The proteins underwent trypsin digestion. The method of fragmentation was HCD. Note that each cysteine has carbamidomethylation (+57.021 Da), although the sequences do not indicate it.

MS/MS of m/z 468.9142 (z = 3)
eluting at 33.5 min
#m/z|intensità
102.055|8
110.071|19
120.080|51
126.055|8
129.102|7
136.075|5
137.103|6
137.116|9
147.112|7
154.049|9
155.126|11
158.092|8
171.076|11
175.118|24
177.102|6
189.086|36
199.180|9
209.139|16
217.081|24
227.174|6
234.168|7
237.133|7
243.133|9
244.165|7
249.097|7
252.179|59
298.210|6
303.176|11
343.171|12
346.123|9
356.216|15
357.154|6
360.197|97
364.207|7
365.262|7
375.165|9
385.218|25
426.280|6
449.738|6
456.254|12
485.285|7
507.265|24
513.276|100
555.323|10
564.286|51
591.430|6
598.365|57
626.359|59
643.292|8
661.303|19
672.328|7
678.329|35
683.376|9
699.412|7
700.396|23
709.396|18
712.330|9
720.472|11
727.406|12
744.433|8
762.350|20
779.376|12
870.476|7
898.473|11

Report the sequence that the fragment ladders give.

The neutral mass is 1403.721 Da for the 3+ precursor at m/z 468.9142.

y ladder, starting at 19.018 for water plus a proton, read from the C-terminus:
y1 175.118: +156.100 = R
y? 303.176: +128.058 = a gap (could be Q, or A + G, in either order)
y? 360.197: +57.021 = G
y? 507.265: +147.068 = F
y? 564.286: +57.021 = G
y? 678.329: +114.043 = N
y? 779.376: +101.047 = T
Beyond the last y ion, up to the whole peptide (MH+): 625.35 = residues left unassigned

Reading the b ions from the N-terminus, with a proton (1.007) as the start:
b? 385.218: +384.211 = residues left unassigned
b? 456.254: +71.036 = A
b? 513.276: +57.022 = G
b? 626.359: +113.083 = L/I
b? 727.406: +101.047 = T
b? 898.473: +171.067 = a gap (could be G + N, in either order)

Reading, N- to C-terminus: [384.211 Da]AGLTNGFG[128.058 Da]R (unresolved stretches are given as masses). Mass does not tell L from I, so L stands for either.

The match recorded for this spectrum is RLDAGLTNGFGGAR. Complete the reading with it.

RLD weighs 384.212, for the gap of 384.211.
GA weighs 128.059, for the gap of 128.058.
Its calculated mass is 1403.727 Da, and the precursor gives 1403.721.

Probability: 0.99
What each peak is:
- 120.080: imm. F
- 158.092: y1-NH3
- 175.118: y1
- 252.179: b2-H2O
- 303.176: y3
- 343.171: y4-NH3
- 360.197: y4
- 364.207: b7²⁺
- 385.218: b3
- 449.738: b9²⁺
- 456.254: b4
- 485.285: a5
- 507.265: y5
- 513.276: b5
- 564.286: y6
- 598.365: a6
- 626.359: b6
- 661.303: y7-NH3
- 678.329: y7
- 699.412: a7
- 709.396: b7-H2O
- 727.406: b7
- 762.350: y8-NH3
- 779.376: y8
- 870.476: a9
- 898.473: b9